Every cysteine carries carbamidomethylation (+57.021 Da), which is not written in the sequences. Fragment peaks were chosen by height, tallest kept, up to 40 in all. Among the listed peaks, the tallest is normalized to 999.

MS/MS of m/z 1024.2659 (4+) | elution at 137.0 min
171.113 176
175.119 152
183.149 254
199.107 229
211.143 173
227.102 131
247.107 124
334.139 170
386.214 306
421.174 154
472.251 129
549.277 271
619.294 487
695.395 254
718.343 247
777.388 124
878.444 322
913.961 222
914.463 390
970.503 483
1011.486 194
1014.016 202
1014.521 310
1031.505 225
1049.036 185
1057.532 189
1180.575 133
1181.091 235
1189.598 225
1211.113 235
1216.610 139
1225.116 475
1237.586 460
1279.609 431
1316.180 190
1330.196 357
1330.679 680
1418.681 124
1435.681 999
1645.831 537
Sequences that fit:
1. SIRDYAPLDVARPWDAISSYTAPLPTPESFEVYPNR: very likely, 90%
PTMs: none; Molecular formula: C187H277N47O57; Mass error: +3.0 ppm; Backbone bonds with an ion: 16 of 35; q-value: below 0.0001
Identified fragments: 171.113 [internal VA] | 175.119 [y1] | 183.149 [internal PL-28] | 199.107 [internal PT] | 211.143 [internal PL] | 227.102 [internal PE] | 386.214 [y3] | 472.251 [b4] | 549.277 [y4] | 619.294 [y10^2+] | 718.343 [y12^2+] | 777.388 [y6] | 878.444 [b15^2+] | 913.961 [b16^2+] | 914.463 [b16^2+ isotope] | 970.503 [b17^2+] | 1011.486 [y8] | 1014.016 [b18^2+] | 1014.521 [b18^2+ isotope] | 1031.505 [b9] | 1049.036 [b19-17^2+] | 1057.532 [b19^2+] | 1180.575 [b21-18^2+] | 1181.091 [b21-17^2+] | 1189.598 [b21^2+] | 1216.610 [b22-17^2+] | 1225.116 [b22^2+] | 1237.586 [y10] | 1435.681 [y12] | 1645.831 [y14]

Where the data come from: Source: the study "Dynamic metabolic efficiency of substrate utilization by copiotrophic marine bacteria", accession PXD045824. Species in the dataset: Alteromonas macleodii and Ruegeria pomeroyi DSS-3. The digesting enzyme was trypsin. Instrument | Orbitrap Fusion.